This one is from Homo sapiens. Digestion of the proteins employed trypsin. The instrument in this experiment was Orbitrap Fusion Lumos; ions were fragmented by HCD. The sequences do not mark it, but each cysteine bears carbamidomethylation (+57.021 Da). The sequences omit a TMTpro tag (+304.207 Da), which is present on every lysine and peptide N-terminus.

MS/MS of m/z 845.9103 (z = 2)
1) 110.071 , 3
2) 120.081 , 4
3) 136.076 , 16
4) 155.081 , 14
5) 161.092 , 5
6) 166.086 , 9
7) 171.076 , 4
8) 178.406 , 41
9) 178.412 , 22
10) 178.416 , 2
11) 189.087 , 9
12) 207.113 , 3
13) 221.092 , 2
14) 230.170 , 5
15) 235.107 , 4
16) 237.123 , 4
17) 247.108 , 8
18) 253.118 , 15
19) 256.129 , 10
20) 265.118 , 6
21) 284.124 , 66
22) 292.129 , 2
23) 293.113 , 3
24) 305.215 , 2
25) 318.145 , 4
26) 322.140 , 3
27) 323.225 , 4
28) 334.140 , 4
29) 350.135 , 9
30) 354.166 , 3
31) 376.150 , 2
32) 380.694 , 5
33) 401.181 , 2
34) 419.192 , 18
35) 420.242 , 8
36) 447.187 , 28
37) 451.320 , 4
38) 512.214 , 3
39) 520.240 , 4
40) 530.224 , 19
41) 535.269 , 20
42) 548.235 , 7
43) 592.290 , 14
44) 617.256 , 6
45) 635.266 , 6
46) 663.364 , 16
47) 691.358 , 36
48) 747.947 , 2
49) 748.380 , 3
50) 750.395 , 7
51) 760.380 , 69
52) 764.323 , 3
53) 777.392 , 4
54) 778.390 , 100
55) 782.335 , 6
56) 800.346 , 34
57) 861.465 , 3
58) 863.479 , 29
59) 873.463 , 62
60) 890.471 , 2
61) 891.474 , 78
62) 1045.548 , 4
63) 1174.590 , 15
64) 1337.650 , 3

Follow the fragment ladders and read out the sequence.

Precursor record: m/z 845.9103 | charge 2+ | neutral mass 1689.806 Da.

y series read C-terminus first; origin at water plus a proton (19.018):
y1 166.086: +147.068 = F
y2 253.118: +87.032 = S
y3 354.166: +101.048 = T
y? 800.346: +446.180 = an unassigned stretch
MH+ minus the last y ion: 890.47 = an unassigned stretch

In the b series, reading runs from the N-terminus and begins at a proton (1.007):
b1 420.242: +419.235 = D with the terminal +304.21
b2 535.269: +115.027 = D
b3 592.290: +57.021 = G
b4 691.358: +99.068 = V
b5 778.390: +87.032 = S
b6 891.474: +113.084 = L/I
b8 1045.548: +154.074 = maybe G + P; order not shown
b9 1174.590: +129.042 = E
b10 1337.650: +163.060 = Y
Gap between the last b ion and the whole peptide (MH+, less water): 335.15 = an unassigned stretch

From these steps alone: DDGVSL[gap 154.074]EYTSF. L = Leu or Ile.

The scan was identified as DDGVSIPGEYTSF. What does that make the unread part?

154.074: PG, 154.074 by calculation
Total: 1689.806 Da calculated, 1689.806 Da from the precursor.

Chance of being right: 99%
Assignments:
ion	m/z
immonium F	120.081
immonium Y	136.076
PG internal	155.081
TS-CO internal	161.092
y1	166.086
TS-H2O internal	171.076
TS internal	189.087
y2-H2O	235.107
YT-CO internal	237.123
YT-H2O internal	247.108
y2	253.118
YT internal	265.118
PGE internal	284.124
EY internal	293.113
whole tag	305.215
GEY internal	350.135
y3	354.166
b1	420.242
PGEY internal	447.187
b2	535.269
PGEYT internal	548.235
b3	592.290
PGEYTS internal	635.266
a4	663.364
b4	691.358
a5	750.395
b5-H2O	760.380
b5	778.390
y7-H2O	782.335
y7	800.346
a6	863.479
b6-H2O	873.463
b6	891.474
b8	1045.548
b9	1174.590
b10	1337.650